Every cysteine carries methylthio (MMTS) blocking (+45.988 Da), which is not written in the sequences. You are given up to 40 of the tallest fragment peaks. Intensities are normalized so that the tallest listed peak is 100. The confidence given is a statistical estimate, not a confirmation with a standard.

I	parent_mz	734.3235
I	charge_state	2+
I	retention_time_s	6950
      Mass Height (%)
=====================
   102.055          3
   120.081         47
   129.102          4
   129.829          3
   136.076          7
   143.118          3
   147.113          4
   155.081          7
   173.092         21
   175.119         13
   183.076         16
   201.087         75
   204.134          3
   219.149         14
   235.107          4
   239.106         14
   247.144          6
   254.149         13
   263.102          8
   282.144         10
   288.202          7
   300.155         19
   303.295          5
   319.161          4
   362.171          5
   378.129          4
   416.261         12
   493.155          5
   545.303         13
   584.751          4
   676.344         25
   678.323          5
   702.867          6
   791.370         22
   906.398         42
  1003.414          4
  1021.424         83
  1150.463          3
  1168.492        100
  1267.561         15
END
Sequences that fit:
1. EAVFDDDMEQLR | very high, 99%
Error: -1.6 ppm; Source protein: CLIP-associating protein 1 (Clasp1, Q80TV8); Protein positions: 1280-1291; Precursor neutral mass: 1466.632 Da; Order taken from the database: E1-A2
Peaks accounted for:
1168.492 → y9
1021.424 → y8
201.087 → b2
120.081 → immonium F
906.398 → y7
676.344 → y5
791.370 → y6
173.092 → a2
300.155 → b3
183.076 → b2-H2O
1267.561 → y10
219.149 → int VF-CO
175.119 → y1
545.303 → y4
416.261 → y3
282.144 → b3-H2O
263.102 → int FD
288.202 → y2
247.144 → int VF
493.155 → int FDDD
362.171 → int VFD
378.129 → int FDD
584.751 → y9²⁺
235.107 → int FD-CO
1003.414 → y8-H2O
102.055 → a1

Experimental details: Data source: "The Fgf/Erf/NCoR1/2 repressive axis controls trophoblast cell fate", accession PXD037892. The biological source of the sample is Mus musculus. Digested with trypsin. The method of fragmentation was HCD.